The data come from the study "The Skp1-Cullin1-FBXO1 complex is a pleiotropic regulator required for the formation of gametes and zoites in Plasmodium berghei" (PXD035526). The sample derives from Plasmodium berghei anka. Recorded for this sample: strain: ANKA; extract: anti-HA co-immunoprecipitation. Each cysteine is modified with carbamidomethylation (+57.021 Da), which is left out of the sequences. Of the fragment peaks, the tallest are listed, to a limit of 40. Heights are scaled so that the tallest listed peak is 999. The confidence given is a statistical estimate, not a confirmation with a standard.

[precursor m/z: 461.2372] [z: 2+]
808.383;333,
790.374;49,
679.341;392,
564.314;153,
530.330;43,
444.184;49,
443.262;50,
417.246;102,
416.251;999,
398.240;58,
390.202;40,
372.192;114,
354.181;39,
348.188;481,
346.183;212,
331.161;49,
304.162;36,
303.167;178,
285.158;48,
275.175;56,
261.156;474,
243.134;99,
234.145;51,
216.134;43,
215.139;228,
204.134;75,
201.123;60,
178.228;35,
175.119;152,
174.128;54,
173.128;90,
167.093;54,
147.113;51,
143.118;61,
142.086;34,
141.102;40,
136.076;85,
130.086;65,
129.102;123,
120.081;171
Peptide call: IQ(+0.98)N(+0.98)FEIR
Posterior probability: 99%
Mods: deamidation on Q2 and deamidation on N3; Elemental formula: C41H64N10O14; Mass error: -0.5 ppm; Bonds covered: 5 of 6; Precursor neutral mass: 920.460 Da; Order taken from the database: E5-I6
Fragment ions: 120.08 -> imm. F, 175.12 -> y1+, 215.14 -> a2+, 243.13 -> b2+, 372.19 -> internal FEI-H2O, 390.20 -> internal FEI, 417.25 -> y3+, 564.31 -> y4+, 679.34 -> y5+, 790.37 -> y6-H2O+, 808.38 -> y6+